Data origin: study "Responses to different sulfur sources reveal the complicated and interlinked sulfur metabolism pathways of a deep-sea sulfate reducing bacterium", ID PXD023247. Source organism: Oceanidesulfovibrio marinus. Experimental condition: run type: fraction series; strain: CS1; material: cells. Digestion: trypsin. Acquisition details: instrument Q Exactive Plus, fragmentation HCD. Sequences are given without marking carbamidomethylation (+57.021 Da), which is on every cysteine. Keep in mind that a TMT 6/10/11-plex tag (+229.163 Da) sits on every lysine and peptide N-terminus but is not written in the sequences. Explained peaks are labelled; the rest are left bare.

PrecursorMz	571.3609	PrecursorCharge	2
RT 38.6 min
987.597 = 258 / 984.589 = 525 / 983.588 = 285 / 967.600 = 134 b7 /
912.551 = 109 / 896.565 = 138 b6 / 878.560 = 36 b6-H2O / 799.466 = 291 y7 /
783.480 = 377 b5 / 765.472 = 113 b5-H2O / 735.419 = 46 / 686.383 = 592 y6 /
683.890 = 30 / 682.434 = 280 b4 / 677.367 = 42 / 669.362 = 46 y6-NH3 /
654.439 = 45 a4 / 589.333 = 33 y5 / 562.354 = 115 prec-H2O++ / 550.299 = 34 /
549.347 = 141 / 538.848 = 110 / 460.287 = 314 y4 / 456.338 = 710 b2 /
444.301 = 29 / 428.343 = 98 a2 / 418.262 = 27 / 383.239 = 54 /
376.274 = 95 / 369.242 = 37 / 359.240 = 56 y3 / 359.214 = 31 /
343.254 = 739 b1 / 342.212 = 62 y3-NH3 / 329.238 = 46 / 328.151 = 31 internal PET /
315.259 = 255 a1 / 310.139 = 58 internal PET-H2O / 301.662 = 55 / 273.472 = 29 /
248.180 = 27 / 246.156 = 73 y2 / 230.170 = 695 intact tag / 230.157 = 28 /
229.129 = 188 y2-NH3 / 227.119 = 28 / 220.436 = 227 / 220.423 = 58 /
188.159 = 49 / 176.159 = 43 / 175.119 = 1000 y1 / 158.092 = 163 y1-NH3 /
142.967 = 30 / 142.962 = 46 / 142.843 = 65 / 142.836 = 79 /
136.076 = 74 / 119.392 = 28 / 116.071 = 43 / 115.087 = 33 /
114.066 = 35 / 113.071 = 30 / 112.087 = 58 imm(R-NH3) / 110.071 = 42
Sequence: LLPETLAR
Confidence: 0.99
Could also be: none
Molecular formula: C49[13C]4H93N12[15N]O14; Theoretical neutral mass: 1140.7069 Da; Precursor mass error: +0.3 ppm; Bond coverage: 7 of 7; Protein match: 4-hydroxy-tetrahydrodipicolinate synthase (dapA, A0A6P1ZDE2); Position in protein: 143-150; Protein's organism: Oceanidesulfovibrio marinus; Precursor neutral mass: 1140.707 Da; Specificity: one end was not made by the enzyme